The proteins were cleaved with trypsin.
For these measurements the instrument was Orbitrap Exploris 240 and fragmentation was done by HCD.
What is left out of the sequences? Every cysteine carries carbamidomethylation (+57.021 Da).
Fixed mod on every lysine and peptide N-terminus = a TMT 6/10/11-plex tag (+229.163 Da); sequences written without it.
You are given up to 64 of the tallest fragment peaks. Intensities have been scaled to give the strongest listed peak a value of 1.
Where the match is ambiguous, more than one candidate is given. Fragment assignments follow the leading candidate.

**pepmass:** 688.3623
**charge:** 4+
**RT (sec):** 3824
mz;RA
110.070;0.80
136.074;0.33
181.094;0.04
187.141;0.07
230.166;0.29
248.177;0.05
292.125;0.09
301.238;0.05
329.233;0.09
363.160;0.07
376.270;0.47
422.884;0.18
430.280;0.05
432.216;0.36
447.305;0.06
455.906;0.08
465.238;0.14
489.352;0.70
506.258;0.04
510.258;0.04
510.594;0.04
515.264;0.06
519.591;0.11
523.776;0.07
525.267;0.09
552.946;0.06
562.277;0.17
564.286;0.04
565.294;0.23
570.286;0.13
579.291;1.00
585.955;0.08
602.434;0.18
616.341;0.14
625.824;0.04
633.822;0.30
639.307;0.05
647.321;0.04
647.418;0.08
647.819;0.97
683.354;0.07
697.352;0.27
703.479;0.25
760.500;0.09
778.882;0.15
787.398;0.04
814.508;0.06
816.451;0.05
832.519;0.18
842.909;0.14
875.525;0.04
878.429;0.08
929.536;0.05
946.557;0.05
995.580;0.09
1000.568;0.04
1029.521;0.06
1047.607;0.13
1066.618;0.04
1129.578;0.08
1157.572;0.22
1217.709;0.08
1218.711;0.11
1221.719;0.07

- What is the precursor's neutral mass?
  2749.420 Da, from (m/z − 1.00728) × 4.

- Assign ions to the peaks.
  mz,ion
376.270,y1 +K
489.352,y2 +L
602.434,y3 +I
703.479,y4 +T
832.519,y5 +E
995.580,y6 +Y
1066.618,y7 +A
1029.521,b7
515.264,b7²⁺
1157.572,b8 +Q
579.291,b8²⁺
647.819,b9²⁺ +H
432.216,b9³⁺
697.352,b10²⁺ +V
465.238,b10³⁺
778.882,b11²⁺ +Y
519.591,b11³⁺
842.909,b12²⁺ +Q
562.277,b12³⁺
878.429,b13²⁺ +A
585.955,b13³⁺
814.508,y5-H2O
506.258,b7-H2O²⁺
570.286,b8-H2O²⁺
639.307,b9-NH3²⁺
1129.578,a8
292.125,internal-YQ
363.160,internal-YQA
110.070,imm. H
136.074,imm. Y
230.166,intact tag

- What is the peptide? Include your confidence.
  CRAPEVSQHVYQAYETILK
Confidence: very strong, 99%
Close rivals: nothing close

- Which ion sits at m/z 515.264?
  The peak at m/z 515.264 is b7²⁺: the first 7 residues (CRAPEVS), charge 2+.

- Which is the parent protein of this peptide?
  AP-1 complex subunit beta-1 (Ap1b1, O35643), residues 924 to 942.

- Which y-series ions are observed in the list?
  y1, y2, y3, y4, y5, y6 and y7.

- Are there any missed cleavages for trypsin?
  Missed cleavages: 1; C-terminal to R2.